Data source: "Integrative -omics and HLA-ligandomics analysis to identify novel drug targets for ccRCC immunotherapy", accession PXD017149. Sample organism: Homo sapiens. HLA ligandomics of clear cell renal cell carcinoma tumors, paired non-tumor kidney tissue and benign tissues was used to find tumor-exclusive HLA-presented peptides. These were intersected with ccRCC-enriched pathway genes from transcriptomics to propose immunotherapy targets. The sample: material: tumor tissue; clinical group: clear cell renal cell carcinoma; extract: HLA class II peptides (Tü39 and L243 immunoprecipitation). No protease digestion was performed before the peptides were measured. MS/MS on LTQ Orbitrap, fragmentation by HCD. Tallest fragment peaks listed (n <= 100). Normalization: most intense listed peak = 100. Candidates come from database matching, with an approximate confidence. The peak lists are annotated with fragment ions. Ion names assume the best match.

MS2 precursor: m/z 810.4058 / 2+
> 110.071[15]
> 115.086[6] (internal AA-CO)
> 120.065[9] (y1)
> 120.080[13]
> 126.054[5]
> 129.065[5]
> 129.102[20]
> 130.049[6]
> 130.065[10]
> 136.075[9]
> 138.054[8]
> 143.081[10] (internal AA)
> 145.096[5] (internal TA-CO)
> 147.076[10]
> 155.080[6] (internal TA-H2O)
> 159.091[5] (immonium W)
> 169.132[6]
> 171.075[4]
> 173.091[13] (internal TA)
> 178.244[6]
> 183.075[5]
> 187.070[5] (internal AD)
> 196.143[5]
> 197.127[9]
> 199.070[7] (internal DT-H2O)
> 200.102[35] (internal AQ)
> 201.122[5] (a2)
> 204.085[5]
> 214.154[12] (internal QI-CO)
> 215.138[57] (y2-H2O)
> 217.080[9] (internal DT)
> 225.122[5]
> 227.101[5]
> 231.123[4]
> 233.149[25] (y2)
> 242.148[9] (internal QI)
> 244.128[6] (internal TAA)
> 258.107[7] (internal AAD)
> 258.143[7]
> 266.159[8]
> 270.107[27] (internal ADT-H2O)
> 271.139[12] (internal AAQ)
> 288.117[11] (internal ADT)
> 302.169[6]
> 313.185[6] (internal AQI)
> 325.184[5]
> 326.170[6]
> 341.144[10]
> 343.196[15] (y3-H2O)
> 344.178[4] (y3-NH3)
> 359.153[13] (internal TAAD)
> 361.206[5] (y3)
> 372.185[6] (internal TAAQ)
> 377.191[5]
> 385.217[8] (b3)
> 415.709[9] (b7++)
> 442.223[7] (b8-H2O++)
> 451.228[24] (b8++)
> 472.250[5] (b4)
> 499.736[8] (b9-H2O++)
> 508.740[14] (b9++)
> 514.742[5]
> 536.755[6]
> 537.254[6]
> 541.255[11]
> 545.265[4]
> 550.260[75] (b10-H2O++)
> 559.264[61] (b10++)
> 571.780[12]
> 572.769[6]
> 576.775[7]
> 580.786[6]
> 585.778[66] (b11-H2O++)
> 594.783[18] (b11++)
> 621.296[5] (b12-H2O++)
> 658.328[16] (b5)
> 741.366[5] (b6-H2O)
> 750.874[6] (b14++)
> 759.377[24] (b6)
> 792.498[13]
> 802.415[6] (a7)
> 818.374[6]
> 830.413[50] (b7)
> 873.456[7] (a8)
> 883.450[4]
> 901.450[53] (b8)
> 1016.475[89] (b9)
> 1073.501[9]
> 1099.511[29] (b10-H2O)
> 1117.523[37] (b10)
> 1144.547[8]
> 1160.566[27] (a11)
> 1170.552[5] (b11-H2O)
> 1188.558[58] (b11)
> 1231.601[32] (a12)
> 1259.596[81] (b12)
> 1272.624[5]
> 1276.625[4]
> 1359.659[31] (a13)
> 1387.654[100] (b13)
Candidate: DLRSWTAADTAAQIT, 99%
Monoisotopic mass: 1618.7951 Da
Error: +1.2 ppm
Bond coverage: 12 of 14